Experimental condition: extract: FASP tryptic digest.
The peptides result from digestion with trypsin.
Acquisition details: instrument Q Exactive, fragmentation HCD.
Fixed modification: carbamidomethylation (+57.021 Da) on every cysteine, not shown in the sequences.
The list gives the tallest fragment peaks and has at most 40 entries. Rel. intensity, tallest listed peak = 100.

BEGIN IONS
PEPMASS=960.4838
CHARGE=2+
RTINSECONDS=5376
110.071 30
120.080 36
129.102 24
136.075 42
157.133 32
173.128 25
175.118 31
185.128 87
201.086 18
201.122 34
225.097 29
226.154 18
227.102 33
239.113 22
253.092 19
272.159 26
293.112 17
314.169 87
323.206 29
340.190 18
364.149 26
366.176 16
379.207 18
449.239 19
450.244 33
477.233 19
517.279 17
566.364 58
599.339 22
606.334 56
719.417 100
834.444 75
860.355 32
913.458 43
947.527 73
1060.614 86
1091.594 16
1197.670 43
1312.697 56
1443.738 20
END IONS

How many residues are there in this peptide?
17 residues.

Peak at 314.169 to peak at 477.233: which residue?
The residue mass of tyrosine (Y) is 163.063, which matches the gap of 163.064.

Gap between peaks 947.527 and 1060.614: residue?
Peak-to-peak difference 113.087; matches leucine or isoleucine (L/I), residue mass 113.084.

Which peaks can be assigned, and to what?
{"y_1 +R": 175.12, "y_3 +GF": 379.21, "y_4 +A": 450.24, "y_6 +GV": 606.33, "y_7 +I": 719.42, "y_8 +D": 834.44, "y_9 +I": 947.53, "y_10 +L": 1060.61, "y_11 +H": 1197.67, "y_11++": 599.34, "y_12 +N(deam)": 1312.70, "y_13 +M": 1443.74, "b_2 +IA": 185.13, "b_3 +E": 314.17, "b_4 +Y": 477.23, "b_7 +MN(deam)H": 860.36, "a_2": 157.13, "a_4": 449.24, "int(AE)": 201.09, "int(N(deam)H-CO)": 225.10, "int(N(deam)H)": 253.09, "int(EY)": 293.11, "int(AEY)": 364.15, "int(N(deam)HL)": 366.18, "immonium H": 110.07, "immonium F": 120.08, "immonium Y": 136.08}

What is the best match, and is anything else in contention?
IAEYMN(deam)HLIDIGVAGFR
How sure: 0.99

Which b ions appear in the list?
b2, b3, b4 and b7.

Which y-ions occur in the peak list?
y1, y3, y4, y6, y7, y8, y9, y10, y11, y12 and y13.